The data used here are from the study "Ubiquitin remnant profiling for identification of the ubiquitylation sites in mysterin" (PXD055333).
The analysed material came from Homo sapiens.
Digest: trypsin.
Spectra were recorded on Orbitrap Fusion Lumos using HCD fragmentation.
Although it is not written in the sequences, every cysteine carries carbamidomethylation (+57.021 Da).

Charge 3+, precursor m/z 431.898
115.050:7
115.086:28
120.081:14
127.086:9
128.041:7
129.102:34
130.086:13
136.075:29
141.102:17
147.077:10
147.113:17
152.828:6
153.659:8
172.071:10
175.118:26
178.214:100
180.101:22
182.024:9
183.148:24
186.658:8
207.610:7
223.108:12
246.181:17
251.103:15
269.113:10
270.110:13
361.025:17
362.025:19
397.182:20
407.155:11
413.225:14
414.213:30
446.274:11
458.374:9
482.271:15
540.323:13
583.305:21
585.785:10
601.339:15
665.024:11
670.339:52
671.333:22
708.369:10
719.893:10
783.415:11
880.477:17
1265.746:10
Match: NGK[+114.0429]PISSSYVK - 99%
Chemical formula: C56H92N16O19 | Share of listed intensity explained: 33% | Protein match: ATP-dependent 6-phosphofructokinase, liver type (PFKL, P17858) | Position in protein: 270-280 | Species: Homo sapiens | Observed mass: 1292.672 Da
Identified fragments:
y6 670.339
y1-H2O 129.102
b3 414.213
imm. Y 136.075
y5 583.305
b3-NH3 397.182
y1 147.113
y2 246.181
y8 880.477
y1-NH3 130.086
b2 172.071
b3++ 207.610